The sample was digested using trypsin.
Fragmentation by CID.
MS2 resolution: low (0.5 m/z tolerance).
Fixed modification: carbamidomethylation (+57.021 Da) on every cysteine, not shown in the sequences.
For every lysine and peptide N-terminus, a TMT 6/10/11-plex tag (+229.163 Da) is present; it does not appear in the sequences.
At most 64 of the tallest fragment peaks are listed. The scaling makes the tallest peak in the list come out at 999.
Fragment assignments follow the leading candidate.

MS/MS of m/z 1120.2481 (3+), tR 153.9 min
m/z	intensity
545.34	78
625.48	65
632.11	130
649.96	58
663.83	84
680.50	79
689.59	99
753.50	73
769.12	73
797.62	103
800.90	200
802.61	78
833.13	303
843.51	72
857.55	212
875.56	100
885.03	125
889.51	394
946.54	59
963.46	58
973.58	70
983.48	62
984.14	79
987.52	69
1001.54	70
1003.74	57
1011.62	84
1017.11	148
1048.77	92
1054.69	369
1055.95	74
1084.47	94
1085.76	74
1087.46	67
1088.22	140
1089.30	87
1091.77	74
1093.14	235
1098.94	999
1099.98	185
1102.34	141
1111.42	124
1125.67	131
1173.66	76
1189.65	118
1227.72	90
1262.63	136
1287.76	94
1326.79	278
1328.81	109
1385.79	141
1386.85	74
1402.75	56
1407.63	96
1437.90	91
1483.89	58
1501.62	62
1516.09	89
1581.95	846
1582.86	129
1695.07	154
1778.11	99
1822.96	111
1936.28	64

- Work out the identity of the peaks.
  m/z 545.34: y5+
m/z 663.83: b11++
m/z 689.59: b5+
m/z 769.12: b13++
m/z 797.62: b14++
m/z 833.13: b15++
m/z 889.51: b16++
m/z 946.54: b7+
m/z 983.48: y9-H2O+
m/z 987.52: b18++
m/z 1001.54: y9+
m/z 1003.74: b8+
m/z 1017.11: y20++
m/z 1085.76: y21++
m/z 1189.65: b10+
m/z 1227.72: y11+
m/z 1326.79: b11+
m/z 1328.81: y12+
m/z 1385.79: y13+
m/z 1386.85: y13+ iso1
m/z 1516.09: b28++
m/z 1581.95: y15+
m/z 1582.86: y15+ iso1
m/z 1695.07: y16+
m/z 1778.11: b16+
m/z 1822.96: y18+
m/z 1936.28: y19+

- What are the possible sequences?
  M[Oxidation]AVAAQEGDAHPLGALPVGTLINNVESEPGR
Conf.: very strong, 99%
Also possible: none found

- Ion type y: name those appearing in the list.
  y5, y9, y11, y12, y13, y15, y16, y18, y19, y20 and y21.

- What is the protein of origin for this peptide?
  Large ribosomal subunit protein uL2m (Mrpl2, Q9D773), residues 173 to 203.

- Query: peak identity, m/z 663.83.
  Assignment for m/z 663.83: b11++, i.e. the first 11 residues (MAVAAQEGDAH), charge 2+.